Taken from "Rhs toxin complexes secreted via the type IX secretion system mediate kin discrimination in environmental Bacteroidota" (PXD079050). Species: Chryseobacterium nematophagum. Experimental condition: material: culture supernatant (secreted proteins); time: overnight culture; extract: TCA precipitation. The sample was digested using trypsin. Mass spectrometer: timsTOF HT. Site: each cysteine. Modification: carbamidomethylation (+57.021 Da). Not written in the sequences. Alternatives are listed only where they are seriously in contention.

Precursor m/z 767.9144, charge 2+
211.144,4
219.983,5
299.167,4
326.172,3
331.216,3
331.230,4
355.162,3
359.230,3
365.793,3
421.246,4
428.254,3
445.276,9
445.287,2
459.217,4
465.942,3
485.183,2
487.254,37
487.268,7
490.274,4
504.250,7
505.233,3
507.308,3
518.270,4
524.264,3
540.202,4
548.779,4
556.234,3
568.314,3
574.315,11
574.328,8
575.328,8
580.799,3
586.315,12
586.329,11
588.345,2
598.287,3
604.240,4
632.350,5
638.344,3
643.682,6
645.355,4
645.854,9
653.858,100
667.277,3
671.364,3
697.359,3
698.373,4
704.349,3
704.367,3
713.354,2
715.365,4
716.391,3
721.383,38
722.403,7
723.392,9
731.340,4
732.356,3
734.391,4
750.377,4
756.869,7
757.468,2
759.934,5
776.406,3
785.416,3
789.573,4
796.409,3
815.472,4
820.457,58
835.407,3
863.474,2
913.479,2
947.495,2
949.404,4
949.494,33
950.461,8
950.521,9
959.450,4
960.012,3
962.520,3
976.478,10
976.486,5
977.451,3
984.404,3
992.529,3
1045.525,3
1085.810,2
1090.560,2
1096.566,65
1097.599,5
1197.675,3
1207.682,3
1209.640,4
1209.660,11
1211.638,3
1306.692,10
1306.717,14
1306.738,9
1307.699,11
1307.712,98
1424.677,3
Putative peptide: EVPLFEVFENIAK
Conf.: almost certain
Mods: none | Chemical formula: C73H111N15O21 | Monoisotopic mass: 1533.8079 Da | Intensity explained: 51% | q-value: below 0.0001 | Residues the ladder does not order: E1-V2, I11-K13
Explained peaks:
internal-PL 211.144
b3 326.172
y3 331.230
b4-H2O 421.246
y4-NH3 428.254
y4 445.276
internal-PLFE 487.254
y9^2+ 548.779
b5-H2O 568.314
y5 574.315
b5 586.329
y11-NH3^2+ 645.355
y11^2+ 653.858
b6-H2O 697.359
y6-NH3 704.367
b6 715.365
y6 721.383
b7-H2O 796.409
y7 820.457
y8 949.494
b9 1090.560
y9 1096.566
y10 1209.660
y11 1306.692
y11 M+1 1307.699